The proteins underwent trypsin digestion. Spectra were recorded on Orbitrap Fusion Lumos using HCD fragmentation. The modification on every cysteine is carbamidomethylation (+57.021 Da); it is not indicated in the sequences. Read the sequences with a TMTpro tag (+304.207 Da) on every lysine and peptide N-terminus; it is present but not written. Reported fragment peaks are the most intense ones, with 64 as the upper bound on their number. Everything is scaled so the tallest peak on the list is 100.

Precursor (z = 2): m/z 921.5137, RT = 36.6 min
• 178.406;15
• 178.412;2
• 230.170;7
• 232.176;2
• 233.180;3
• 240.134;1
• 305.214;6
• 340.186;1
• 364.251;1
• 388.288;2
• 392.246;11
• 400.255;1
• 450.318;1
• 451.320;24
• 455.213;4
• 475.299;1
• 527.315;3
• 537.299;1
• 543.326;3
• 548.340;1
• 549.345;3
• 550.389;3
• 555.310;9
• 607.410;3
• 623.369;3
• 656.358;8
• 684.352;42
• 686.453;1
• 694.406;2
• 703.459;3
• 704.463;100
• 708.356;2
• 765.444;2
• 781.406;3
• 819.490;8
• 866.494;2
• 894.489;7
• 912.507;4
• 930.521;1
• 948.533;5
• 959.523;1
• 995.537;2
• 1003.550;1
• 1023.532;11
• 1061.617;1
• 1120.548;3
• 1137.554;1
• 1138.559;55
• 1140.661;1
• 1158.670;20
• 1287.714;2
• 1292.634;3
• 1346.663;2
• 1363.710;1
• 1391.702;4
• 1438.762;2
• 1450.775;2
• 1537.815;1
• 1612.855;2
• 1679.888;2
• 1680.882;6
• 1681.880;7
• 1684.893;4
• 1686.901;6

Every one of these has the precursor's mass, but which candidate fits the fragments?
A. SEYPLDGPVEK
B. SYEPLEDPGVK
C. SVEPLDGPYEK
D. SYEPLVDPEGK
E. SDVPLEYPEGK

B (SYEPLEDPGVK). Matched b and y ions stand at 10 for A, 19 for B, 4 for C, 12 for D and 4 for E.

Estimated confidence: high, 99%
Ions assigned: y1 (451.320), y2 (550.389), y3 (607.410), y4 (704.463), y5 (819.490), y6 (948.533), y7 (1061.617), y8 (1158.670), y9 (1287.714), y10 (1450.775), b1 (392.246), b2 (555.310), b3 (684.352), b4 (781.406), b5 (894.489), b6 (1023.532), b7 (1138.559), b9 (1292.634), b10 (1391.702), y4-H2O (686.453), y6-H2O (930.521), y8-H2O (1140.661), b2-H2O (537.299), b7-H2O (1120.548), a1 (364.251), a2 (527.315), a3 (656.358), a5 (866.494), a6 (995.537), a10 (1363.710), precursor-H2O^2 (912.507), internal EPL (340.186), internal PLED (455.213), intact tag (305.214)